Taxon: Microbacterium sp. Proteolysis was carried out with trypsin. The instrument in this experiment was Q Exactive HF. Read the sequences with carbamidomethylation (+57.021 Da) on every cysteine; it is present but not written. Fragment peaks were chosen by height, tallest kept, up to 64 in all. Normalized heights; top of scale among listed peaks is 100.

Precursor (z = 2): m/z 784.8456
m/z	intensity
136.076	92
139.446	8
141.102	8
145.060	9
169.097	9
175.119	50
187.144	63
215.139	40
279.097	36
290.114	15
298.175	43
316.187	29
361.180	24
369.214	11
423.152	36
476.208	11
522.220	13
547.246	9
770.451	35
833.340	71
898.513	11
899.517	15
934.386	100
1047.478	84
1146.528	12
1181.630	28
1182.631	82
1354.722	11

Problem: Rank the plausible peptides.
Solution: GSYDVLTGNDADADR (prob. 0.99)

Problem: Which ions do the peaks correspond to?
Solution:
934.386 → y9
136.076 → Y immonium
1047.478 → y10
833.340 → y8
175.119 → y1
423.152 → b4
279.097 → int. YD
361.180 → y3
290.114 → b3-H2O
522.220 → b5
1146.528 → y11
476.208 → y4
145.060 → b2
547.246 → y5
Further peaks fit a co-eluting peptide: TLTAPADQPATAVVGR [z=2] - b2 215.139, b3 316.187, y8 770.451, y9 898.513, y12 1181.630